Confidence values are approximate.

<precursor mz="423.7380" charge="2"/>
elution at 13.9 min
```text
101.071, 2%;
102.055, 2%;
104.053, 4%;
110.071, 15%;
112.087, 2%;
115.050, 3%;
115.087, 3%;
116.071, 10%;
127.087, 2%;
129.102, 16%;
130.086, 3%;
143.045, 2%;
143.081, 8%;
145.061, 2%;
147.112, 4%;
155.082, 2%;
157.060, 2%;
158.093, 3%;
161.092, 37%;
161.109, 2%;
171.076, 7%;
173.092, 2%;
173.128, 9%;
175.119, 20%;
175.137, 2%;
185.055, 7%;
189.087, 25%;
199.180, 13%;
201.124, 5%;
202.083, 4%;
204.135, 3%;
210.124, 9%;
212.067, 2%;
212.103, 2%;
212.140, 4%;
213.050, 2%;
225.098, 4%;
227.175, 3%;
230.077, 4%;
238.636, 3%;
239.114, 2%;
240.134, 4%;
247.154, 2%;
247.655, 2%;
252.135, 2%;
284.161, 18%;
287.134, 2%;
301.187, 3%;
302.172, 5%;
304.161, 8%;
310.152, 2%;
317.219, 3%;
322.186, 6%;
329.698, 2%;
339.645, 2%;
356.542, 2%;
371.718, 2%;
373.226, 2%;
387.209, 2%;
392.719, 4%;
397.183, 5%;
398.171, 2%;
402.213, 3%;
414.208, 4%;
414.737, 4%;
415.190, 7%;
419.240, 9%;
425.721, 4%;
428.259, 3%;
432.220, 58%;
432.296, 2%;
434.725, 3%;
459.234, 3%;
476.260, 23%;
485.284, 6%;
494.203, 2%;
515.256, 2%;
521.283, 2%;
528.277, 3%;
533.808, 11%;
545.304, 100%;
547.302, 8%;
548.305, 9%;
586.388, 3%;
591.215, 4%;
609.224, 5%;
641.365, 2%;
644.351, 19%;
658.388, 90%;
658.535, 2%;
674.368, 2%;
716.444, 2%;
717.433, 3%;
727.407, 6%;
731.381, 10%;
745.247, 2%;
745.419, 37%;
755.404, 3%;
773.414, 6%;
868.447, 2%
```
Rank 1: TSLIQER
How sure: 99%
Other contenders: -
Modifications: none | Precursor mass error: +0.9 ppm | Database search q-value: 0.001 | Protein: Biopolymer transport protein ExbD/TolR (Amuc_0546, B2UP14) | Position in protein: 37-43 | Neutral mass: 845.461 Da
What each peak is: 545.304 -> y4, 658.388 -> y5, 432.220 -> y3, 161.092 -> a2, 745.419 -> y6, 189.087 -> b2, 175.119 -> y1, 284.161 -> b3-H2O, 199.180 -> internal LI-CO, 173.128 -> internal SL-CO, 304.161 -> y2, 171.076 -> b2-H2O, 415.190 -> y3-NH3, 727.407 -> y6-H2O, 302.172 -> b3, 201.124 -> internal SL, 414.737 -> precursor-H2O^2+, 414.208 -> y3-H2O, 227.175 -> internal LI, 528.277 -> y4-NH3, 158.093 -> y1-NH3, 112.087 -> imm R-NH3, 641.365 -> y5-NH3, 329.698 -> y5^2+, 101.071 -> imm Q, 102.055 -> imm E, 287.134 -> y2-NH3

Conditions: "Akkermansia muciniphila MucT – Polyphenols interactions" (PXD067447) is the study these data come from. The material is from Akkermansia muciniphila ATCC BAA-835. Recorded for this sample: strain: MucT (ATCC BAA-835); material: cells; medium: basal medium; treatment: vehicle control; time: 21 h. Cleavage enzyme: trypsin. Acquired on Orbitrap Exploris 480 with HCD.